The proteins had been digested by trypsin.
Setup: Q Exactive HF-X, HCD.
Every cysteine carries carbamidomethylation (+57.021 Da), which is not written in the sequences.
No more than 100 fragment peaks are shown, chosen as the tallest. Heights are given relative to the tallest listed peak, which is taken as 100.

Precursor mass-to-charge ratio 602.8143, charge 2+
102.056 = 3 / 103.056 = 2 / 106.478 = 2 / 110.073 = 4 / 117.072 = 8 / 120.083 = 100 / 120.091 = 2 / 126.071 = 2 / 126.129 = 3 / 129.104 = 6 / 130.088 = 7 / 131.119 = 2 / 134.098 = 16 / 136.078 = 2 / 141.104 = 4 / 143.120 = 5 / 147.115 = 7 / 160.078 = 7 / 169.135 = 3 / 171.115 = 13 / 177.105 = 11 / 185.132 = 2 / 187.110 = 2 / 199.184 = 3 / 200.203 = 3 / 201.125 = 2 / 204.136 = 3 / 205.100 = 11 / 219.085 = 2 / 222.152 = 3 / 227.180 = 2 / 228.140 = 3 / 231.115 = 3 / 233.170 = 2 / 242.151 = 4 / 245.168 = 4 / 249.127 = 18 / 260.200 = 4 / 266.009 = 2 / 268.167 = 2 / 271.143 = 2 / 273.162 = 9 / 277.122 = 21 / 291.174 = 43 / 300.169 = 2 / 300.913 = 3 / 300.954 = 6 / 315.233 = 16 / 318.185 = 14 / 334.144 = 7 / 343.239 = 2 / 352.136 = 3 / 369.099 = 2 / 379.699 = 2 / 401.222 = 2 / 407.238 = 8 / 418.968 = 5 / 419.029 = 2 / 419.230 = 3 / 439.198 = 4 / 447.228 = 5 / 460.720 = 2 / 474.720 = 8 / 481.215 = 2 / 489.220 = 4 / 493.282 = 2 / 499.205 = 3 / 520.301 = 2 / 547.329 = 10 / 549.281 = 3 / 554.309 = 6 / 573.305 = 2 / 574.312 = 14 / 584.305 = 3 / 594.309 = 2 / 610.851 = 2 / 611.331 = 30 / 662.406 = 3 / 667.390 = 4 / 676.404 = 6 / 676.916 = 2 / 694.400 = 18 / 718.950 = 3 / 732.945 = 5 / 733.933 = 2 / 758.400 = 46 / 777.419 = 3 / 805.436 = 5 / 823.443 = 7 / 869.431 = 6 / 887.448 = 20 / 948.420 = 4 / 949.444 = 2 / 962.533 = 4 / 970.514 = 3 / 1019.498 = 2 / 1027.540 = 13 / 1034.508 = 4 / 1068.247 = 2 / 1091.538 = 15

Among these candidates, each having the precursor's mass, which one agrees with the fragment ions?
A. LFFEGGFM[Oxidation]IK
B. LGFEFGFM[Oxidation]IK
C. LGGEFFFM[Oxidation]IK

Option B. b and y ions matched to peaks: 6 for A, 13 for B and 7 for C.

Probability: 99%
Peak annotations:
- 147.115: y1
- 260.200: y2
- 407.238: y3
- 554.309: y4
- 611.331: y5
- 758.400: y6
- 379.699: y6++
- 887.448: y7
- 1034.508: y8
- 1091.538: y9
- 171.115: b2
- 318.185: b3
- 447.228: b4
- 129.104: y1-H2O
- 130.088: y1-NH3
- 343.239: y3-CH4SO
- 547.329: y5-CH4SO
- 694.400: y6-CH4SO
- 823.443: y7-CH4SO
- 869.431: y7-H2O
- 970.514: y8-CH4SO
- 1027.540: y9-CH4SO
- 143.120: a2
- 177.105: int. GF-CO
- 205.100: int. GF
- 249.127: int. FE-CO
- 277.122: int. FE
- 334.144: int. GFE
- 352.136: int. GFM[Oxidation]
- 481.215: int. GFEF
- 499.205: int. FGFM[Oxidation]
- 102.056: imm(E)
- 120.083: imm(F)